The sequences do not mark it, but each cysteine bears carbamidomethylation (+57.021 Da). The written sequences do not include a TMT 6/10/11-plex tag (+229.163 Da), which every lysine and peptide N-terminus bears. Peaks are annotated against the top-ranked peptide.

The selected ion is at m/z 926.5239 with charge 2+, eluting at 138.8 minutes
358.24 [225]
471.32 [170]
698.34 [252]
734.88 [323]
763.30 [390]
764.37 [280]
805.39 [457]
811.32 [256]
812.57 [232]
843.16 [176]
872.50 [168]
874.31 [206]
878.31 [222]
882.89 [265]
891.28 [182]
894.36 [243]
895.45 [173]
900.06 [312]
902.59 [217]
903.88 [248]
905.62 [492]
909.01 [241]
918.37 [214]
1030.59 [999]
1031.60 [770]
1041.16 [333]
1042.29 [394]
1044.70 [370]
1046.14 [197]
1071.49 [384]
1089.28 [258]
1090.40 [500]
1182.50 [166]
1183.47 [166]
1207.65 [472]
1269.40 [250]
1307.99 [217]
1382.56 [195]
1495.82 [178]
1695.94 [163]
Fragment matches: 358.24 (b1+); 471.32 (b2+); 698.34 (b4+); 763.30 (y4+); 811.32 (b5+); 878.31 (y5+); 918.37 (parent-NH3++); 1041.16 (y6+); 1071.49 (b7-H2O+); 1089.28 (b7+)
Proposed sequence: QILNIYDLCNK (0.99)
Mods: only the fixed ones; Monoisotopic mass: 1851.0330 Da; Precursor mass error: +0.1 ppm; Intensity explained: 23%; Cleavages seen: 6 of 10; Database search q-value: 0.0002; Source protein: Vacuolar protein sorting-associated protein 11 homolog (VPS11, Q9H270); Measured neutral mass: 1851.033 Da; Order taken from the database: L3-N4, L8-K11

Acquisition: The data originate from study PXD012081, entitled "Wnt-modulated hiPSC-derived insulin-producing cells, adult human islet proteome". The sample was taken from Homo sapiens. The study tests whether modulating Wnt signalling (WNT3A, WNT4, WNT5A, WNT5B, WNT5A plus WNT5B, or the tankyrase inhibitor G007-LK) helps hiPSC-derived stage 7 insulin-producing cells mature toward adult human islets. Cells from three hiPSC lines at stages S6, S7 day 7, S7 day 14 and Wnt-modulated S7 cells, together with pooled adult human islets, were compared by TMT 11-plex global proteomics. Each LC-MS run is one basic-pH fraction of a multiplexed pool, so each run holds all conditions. Conditions of this sample: run type: fraction series; material: hiPSC-derived pancreatic endocrine cells and adult pancreatic islets (mixed in TMT pool); extract: basic pH reversed-phase peptide fraction. Peptides were generated by digestion with trypsin. Run on Orbitrap Fusion, fragmented with CID. Fragments were measured at unit resolution, so match them within 0.5 m/z.